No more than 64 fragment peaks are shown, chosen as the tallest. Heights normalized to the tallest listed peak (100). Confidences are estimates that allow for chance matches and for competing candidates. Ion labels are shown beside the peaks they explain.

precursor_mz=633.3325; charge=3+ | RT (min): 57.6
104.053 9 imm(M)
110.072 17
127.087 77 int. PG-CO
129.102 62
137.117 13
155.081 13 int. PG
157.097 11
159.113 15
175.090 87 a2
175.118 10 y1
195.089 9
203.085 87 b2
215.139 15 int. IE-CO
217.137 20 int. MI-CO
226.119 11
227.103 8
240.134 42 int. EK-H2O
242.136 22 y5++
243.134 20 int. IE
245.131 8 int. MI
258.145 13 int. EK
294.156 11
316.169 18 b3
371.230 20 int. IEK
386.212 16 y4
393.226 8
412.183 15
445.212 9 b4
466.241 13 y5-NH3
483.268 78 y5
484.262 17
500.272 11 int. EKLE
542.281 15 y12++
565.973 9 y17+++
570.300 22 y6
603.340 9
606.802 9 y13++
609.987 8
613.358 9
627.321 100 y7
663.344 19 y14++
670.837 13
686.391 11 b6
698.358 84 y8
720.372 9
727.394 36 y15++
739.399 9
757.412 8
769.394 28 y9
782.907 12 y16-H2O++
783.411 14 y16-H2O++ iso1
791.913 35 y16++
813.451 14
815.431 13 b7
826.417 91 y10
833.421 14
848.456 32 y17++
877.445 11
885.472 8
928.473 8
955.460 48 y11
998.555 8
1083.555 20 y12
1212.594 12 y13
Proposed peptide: AMIEKLEKEGAAGSPGGPR - high, 99%
Calculated mass: 1896.9727 Da
Error: +1.5 ppm
Protein match: Smoothelin (SMTN, P53814)
Protein's organism: Homo sapiens

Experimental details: Organism of origin: Homo sapiens. Recorded for this sample: material: prostate tissue, FFPE radical prostatectomy; extract: whole cell protein extract, FASP digest; method: super-SILAC spike-in, SAX fractionation, Q Exactive. The protease used was trypsin. How were the ions fragmented? By HCD.